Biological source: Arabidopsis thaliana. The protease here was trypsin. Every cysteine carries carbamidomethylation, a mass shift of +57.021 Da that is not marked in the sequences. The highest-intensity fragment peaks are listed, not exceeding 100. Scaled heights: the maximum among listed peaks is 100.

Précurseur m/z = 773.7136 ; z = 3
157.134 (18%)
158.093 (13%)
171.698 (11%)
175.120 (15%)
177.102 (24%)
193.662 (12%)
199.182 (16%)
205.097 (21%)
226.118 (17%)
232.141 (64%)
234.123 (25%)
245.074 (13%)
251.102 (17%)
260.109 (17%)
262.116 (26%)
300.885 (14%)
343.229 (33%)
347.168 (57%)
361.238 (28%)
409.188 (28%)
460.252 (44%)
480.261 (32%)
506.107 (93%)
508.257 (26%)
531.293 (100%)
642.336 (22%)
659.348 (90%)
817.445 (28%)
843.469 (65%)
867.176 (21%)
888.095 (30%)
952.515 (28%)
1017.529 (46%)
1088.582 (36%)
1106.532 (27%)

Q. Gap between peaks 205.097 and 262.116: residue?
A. Gap 57.019: glycine (G), residue mass 57.021.

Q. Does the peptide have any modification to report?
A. The answer is no.

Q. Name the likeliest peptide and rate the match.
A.
* GFGFVTFTSSEAASSAIQALDGR | 99%

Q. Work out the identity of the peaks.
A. [(158.093, "y1-NH3"), (175.120, "y1"), (177.102, "a2"), (205.097, "b2"), (232.141, "y2"), (234.123, "a3"), (262.116, "b3"), (347.168, "y3"), (409.188, "b4"), (460.252, "y4"), (480.261, "a5"), (508.257, "b5"), (531.293, "y5"), (659.348, "y6"), (843.469, "y8"), (1017.529, "y10")]